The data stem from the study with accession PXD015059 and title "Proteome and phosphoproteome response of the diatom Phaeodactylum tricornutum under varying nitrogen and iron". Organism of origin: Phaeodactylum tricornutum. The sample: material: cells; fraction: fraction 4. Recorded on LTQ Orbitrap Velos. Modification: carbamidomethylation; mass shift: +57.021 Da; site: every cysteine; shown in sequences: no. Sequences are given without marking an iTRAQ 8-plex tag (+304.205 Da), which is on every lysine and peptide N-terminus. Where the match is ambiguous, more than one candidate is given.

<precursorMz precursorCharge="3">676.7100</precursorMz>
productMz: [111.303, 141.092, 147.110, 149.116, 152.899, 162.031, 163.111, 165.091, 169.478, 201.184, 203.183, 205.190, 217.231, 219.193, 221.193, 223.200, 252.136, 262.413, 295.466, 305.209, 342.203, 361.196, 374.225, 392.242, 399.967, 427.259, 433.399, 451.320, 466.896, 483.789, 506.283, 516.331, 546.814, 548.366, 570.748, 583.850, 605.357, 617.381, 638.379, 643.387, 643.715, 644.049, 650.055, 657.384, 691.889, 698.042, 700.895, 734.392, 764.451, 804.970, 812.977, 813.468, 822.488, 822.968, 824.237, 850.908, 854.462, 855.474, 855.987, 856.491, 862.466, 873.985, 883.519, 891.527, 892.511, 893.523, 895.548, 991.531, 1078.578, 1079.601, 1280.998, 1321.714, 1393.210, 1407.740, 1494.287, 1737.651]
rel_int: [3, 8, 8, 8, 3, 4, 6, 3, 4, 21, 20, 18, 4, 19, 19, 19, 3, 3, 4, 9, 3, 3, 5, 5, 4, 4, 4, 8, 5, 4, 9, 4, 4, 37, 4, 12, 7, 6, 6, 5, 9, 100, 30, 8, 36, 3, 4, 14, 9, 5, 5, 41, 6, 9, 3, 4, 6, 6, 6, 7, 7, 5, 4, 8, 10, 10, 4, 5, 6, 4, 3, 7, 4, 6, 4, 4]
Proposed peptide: SNVEKFS(ph)PK [99%]
PTMs: phosphorylation on S7 | Explained intensity: 36% | Bond coverage: 8 of 8 | Stretches of unproven order: none
Fragment annotation:
m/z 451.320: y1+
m/z 548.366: y2+
m/z 392.242: b1+
m/z 506.283: b2+
m/z 605.357: b3+
m/z 734.392: b4+
m/z 583.850: b5++
m/z 657.384: b6++
m/z 617.381: y3-H3PO4+
m/z 764.451: y4-H3PO4+
m/z 691.889: b7-H3PO4++
m/z 644.049: parent-H3PO4+++
m/z 305.209: cleaved tag